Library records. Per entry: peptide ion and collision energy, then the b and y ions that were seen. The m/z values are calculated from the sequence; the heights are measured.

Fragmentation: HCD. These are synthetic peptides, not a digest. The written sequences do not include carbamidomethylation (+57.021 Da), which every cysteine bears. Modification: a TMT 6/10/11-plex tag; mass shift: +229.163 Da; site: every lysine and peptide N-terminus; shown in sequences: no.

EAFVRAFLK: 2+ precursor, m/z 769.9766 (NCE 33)
> (359.213,230) <b1+>
> (376.276,450) <y1+>
> (430.250,140) <b2+>
> (481.821,30) <y6++>
> (489.360,90) <y2+>
> (555.355,50) <y7++>
> (577.318,130) <b3+>
> (582.342,90) <b8++>
> (590.874,999) <y8++>
> (636.428,60) <y3+>
> (676.387,110) <b4+>
> (707.465,240) <y4+>
> (832.488,120) <b5+>
> (863.566,50) <y5+>
> (903.525,40) <b6+>
> (1109.703,40) <y7+>
> (1163.677,120) <b8+>
> (1180.740,80) <y8+>

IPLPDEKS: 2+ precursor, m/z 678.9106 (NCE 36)
> (343.254,569) <b1+>
> (402.719,60) <y5++>
> (440.307,30) <b2+>
> (463.308,80) <y2+>
> (507.787,20) <y7++>
> (553.391,80) <b3+>
> (592.350,200) <y3+>
> (626.389,20) <b7++>
> (707.377,40) <y4+>
> (765.471,40) <b5+>
> (804.430,529) <y5+>
> (894.513,20) <b6+>
> (917.514,60) <y6+>
> (1014.567,999) <y7+>

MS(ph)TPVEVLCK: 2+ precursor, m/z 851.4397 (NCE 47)
> (361.211,999) <b1+>
> (376.276,689) <y1+>
> (536.306,819) <y2+>
> (537.315,110) <y7++>
> (649.390,470) <y3+>
> (748.459,270) <y4+>
> (877.501,140) <y5+>
> (1073.623,120) <y7+>

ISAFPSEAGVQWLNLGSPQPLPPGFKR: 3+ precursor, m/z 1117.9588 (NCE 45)
> (175.119,80) <y1+>
> (343.254,230) <b1+>
> (417.263,40) <y5++>
> (430.286,350) <b2+>
> (465.790,120) <y6++>
> (501.323,599) <b3+>
> (532.377,20) <y2+>
> (570.858,20) <y8++>
> (648.392,999) <b4+>
> (679.445,10) <y3+>
> (683.414,10) <y10++>
> (736.467,40) <y4+>
> (745.445,30) <b5+>
> (832.477,110) <b6+>
> (833.519,130) <y5+>
> (930.572,320) <y6+>
> (961.519,190) <b7+>
> (1032.556,140) <b8+>
> (1043.656,30) <y7+>
> (1089.578,360) <b9+>
> (1140.709,200) <y8+>
> (1160.660,60) <y19++>
> (1188.646,100) <b10+>
> (1316.705,90) <b11+>
> (1365.820,110) <y10+>
> (1452.852,20) <y11+>
> (1509.874,50) <y12+>
> (1622.958,20) <y13+>
> (1737.001,10) <y14+>

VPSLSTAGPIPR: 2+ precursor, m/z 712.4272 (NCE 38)
> (175.119,40) <y1+>
> (272.172,100) <y2+>
> (329.239,819) <b1+>
> (482.309,30) <y4+>
> (513.323,30) <b3+>
> (539.330,50) <y5+>
> (548.311,10) <y11++>
> (610.367,40) <y6+>
> (626.407,30) <b4+>
> (711.415,30) <y7+>
> (713.440,30) <b5+>
> (798.447,70) <y8+>
> (814.487,20) <b6+>
> (885.524,30) <b7+>
> (911.531,40) <y9+>
> (942.546,110) <b8+>
> (998.563,60) <y10+>
> (1095.616,999) <y11+>
> (1152.683,30) <b10+>
> (1249.735,20) <b11+>

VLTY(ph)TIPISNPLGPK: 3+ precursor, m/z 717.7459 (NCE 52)
> (237.168,60) <y2++>
> (329.239,999) <b1+>
> (376.276,649) <y1+>
> (442.323,749) <b2+>
> (473.328,490) <y2+>
> (530.350,739) <y3+>
> (543.370,549) <b3+>
> (643.434,180) <y4+>
> (740.487,110) <y5+>
> (786.400,280) <b4+>
> (887.448,240) <b5+>

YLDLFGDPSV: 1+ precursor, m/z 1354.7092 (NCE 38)
> (205.118,10) <y2+>
> (302.171,50) <y3+>
> (393.234,350) <b1+>
> (506.318,130) <b2+>
> (621.345,999) <b3+>
> (734.429,160) <b4+>
> (881.497,50) <b5+>
> (938.518,40) <b6+>
> (1053.545,100) <b7+>

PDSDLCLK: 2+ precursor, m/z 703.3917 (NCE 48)
> (327.223,30) <b1+>
> (376.276,529) <y1+>
> (442.250,809) <b2+>
> (489.360,230) <y2+>
> (529.282,110) <b3+>
> (644.309,999) <b4+>
> (649.390,160) <y3+>
> (757.393,100) <b5+>
> (762.474,80) <y4+>
> (877.501,20) <y5+>
> (917.424,60) <b6+>
> (964.534,40) <y6+>

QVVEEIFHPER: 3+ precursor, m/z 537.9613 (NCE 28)
> (120.081,220) <Imm-F>
> (175.119,140) <y1+>
> (269.640,340) <y4++>
> (304.162,20) <y2+>
> (343.174,260) <y5++>
> (358.229,70) <b1+>
> (399.716,220) <y6++>
> (401.214,999) <y3+>
> (457.297,250) <b2+>
> (464.238,140) <y7++>
> (528.759,80) <y8++>
> (556.366,270) <b3+>
> (578.293,20) <y9++>
> (606.335,320) <b8++>
> (627.828,20) <y10++>
> (685.342,410) <y5+>
> (719.382,80) <b10++>
> (798.426,110) <y6+>
> (814.451,599) <b5+>
> (927.535,270) <b6+>
> (1056.511,40) <y8+>
> (1074.603,190) <b7+>

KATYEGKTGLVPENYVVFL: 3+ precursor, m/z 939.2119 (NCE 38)
> (132.102,20) <y1+>
> (279.170,210) <y2+>
> (294.218,10) <b1++>
> (329.736,10) <b2++>
> (380.260,30) <b3++>
> (461.792,20) <b4++>
> (526.313,40) <b5++>
> (587.428,90) <b1+>
> (658.465,40) <b2+>
> (733.453,70) <b7++>
> (759.513,20) <b3+>
> (783.977,60) <b8++>
> (812.487,210) <b9++>
> (869.029,719) <b10++>
> (918.564,999) <b11++>
> (922.576,20) <b4+>
> (1031.611,100) <b13++>
> (1051.619,40) <b5+>
> (1088.633,320) <b14++>
> (1170.164,120) <b15++>
> (1219.699,20) <b16++>
> (1249.683,10) <y11+>

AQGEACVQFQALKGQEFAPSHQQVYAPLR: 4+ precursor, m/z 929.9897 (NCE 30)
> (619.356,333) <y5+>
> (648.346,999) <y11++>
> (686.367,333) <b5+>
> (846.483,333) <y7+>
> (974.542,666) <y8+>
> (1073.525,333) <b8+>
> (1176.115,333) <b17++>
> (1211.633,666) <b18++>
> (1295.686,666) <y11+>

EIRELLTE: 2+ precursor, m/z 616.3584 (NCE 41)
> (148.060,289) <y1+>
> (249.108,526) <y2+>
> (359.213,500) <b1+>
> (379.224,473) <b4++>
> (435.766,315) <b5++>
> (472.297,421) <b2+>
> (492.308,263) <b6++>
> (542.832,184) <b7++>
> (757.441,131) <b4+>
> (760.420,105) <y6+>
> (870.525,210) <b5+>
> (873.504,999) <y7+>
> (983.609,79) <b6+>